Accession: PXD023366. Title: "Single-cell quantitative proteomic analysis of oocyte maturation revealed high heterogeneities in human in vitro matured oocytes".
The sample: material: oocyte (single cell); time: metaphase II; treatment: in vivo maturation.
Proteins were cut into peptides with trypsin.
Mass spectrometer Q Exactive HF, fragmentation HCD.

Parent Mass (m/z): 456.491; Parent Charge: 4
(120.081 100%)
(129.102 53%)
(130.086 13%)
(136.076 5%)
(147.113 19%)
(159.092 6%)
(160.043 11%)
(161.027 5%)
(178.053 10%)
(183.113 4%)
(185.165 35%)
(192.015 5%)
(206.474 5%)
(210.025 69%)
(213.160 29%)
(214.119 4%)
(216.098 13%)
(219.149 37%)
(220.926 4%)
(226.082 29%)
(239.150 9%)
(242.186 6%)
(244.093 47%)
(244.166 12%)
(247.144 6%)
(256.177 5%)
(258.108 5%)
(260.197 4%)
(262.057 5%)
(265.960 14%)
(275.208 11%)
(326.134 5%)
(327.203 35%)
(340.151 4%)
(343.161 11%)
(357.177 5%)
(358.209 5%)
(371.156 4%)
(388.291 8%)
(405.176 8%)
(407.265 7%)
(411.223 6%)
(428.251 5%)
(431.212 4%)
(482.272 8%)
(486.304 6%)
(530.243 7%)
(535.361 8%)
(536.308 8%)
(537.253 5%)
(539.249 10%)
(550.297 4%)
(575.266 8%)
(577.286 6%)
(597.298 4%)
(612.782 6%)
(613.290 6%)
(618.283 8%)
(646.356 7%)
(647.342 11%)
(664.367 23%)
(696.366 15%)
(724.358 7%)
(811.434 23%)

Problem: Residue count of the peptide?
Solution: 14 amino acid residues.

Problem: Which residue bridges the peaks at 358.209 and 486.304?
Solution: Observed difference: 128.095. Matching residue: lysine (K). Residue mass: 128.095.

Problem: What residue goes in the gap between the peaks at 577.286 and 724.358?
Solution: Difference 147.072, in line with phenylalanine (F) (residue mass 147.068).

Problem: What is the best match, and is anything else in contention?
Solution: RFSWFHSEFLKNPK
Assignment confidence: 99%

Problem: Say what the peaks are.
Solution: 120.081 -> imm(F); 129.102 -> y1-H2O; 147.113 -> y1; 696.366 -> a5; 130.086 -> y1-NH3; 244.166 -> y2; 539.249 -> b8²⁺; 724.358 -> b5; 530.243 -> b8-H2O²⁺; 159.092 -> imm(W); 577.286 -> b4; 612.782 -> b9²⁺; 486.304 -> y4; 358.209 -> y3; 550.297 -> y9²⁺; 431.212 -> b6²⁺